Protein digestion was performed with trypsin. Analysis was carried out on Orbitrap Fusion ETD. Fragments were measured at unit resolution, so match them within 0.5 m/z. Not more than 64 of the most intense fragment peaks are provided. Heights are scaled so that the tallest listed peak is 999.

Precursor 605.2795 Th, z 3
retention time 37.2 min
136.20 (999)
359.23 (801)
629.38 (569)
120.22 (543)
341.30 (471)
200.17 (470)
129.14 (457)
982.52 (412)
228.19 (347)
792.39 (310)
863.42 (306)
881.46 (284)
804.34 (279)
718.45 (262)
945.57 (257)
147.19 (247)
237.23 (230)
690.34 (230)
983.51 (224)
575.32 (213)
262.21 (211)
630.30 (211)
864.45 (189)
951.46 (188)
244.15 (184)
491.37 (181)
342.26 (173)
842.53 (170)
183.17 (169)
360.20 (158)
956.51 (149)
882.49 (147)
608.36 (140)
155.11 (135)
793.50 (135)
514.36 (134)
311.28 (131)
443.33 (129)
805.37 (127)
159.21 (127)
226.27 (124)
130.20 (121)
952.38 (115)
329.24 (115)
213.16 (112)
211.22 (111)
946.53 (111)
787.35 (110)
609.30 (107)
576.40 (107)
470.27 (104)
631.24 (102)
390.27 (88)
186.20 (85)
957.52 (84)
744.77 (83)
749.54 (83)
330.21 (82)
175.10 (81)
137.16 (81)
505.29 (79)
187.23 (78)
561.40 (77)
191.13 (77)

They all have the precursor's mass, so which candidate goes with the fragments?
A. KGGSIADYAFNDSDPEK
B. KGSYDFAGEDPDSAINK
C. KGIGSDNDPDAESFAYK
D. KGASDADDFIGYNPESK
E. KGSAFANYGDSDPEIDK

A = KGGSIADYAFNDSDPEK. b and y ions matched: 15 for A, 5 for B, 8 for C, 3 for D and 5 for E.

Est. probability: 99%
Peak identities: immonium Y (136.20); b7+ (629.38); immonium F (120.22); y1-H2O+ (129.14); b8+ (792.39); b9+ (863.42); y7+ (804.34); y1+ (147.19); y6+ (690.34); y5+ (575.32); b7+ isotope (630.30); b9+ isotope (864.45); y8+ (951.46); b8+ isotope (793.50); b6+ (514.36); b5+ (443.33); y7+ isotope (805.37); y8+ isotope (952.38); y7-NH3+ (787.35); y5+ isotope (576.40); y4-H2O+ (470.27); b2+ (186.20)